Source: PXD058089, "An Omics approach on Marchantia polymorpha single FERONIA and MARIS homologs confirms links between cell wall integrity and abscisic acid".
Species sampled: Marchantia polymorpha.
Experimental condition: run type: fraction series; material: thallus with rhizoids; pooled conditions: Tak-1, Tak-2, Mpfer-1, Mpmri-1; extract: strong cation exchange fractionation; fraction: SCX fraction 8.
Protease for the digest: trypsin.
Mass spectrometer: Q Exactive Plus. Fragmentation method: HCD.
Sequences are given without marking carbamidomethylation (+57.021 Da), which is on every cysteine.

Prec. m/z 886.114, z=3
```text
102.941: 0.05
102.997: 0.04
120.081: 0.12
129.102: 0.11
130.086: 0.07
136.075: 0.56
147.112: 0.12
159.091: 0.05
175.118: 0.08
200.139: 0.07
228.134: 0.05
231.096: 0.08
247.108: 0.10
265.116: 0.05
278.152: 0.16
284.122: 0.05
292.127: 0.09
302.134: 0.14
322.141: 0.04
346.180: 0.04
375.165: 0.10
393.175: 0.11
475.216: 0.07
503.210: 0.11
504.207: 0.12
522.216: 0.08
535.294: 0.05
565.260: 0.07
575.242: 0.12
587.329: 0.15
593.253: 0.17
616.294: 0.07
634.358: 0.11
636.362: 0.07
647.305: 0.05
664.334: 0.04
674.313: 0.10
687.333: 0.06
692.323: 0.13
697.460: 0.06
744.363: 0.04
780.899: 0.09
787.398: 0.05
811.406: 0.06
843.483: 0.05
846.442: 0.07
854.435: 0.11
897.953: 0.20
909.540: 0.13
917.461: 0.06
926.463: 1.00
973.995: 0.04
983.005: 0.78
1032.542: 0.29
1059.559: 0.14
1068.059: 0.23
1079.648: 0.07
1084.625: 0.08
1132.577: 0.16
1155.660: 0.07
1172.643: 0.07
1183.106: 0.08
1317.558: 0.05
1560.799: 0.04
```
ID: AGYTEAVLGSFSSDVIGRPDVSGLMK
ID confidence: 99%
Modifications: none
Calculated monoisotopic mass: 2655.3214 Da
Explained intensity: 80%
Bonds covered: 17 of 25
Fragment matches:
- 120.08: F immonium
- 129.10: y1-18
- 130.09: y1-17
- 136.08: Y immonium
- 147.11: y1
- 231.10: internal-TE
- 247.11: internal-YT-18
- 265.12: internal-YT
- 278.15: y2
- 284.12: internal-TEA-18
- 292.13: b3
- 302.13: internal-TEA
- 375.17: b4-18
- 393.18: b4
- 504.21: b5-18
- 522.22: b5
- 535.29: y5
- 565.26: a6
- 575.24: b6-18
- 593.25: b6
- 634.36: y6
- 636.36: y12^2
- 674.31: b7-18
- 692.32: b7
- 780.90: y15^2
- 787.40: b8-18
- 846.44: y8
- 854.44: y16^2
- 897.95: y17^2
- 917.46: y18-18^2
- 926.46: y18^2
- 974.00: y19-18^2
- 983.01: y19^2
- 1032.54: y20^2
- 1059.56: y10
- 1068.06: y21^2
- 1132.58: y22^2
- 1172.64: y11
- 1183.11: y23^2
- 1560.80: y15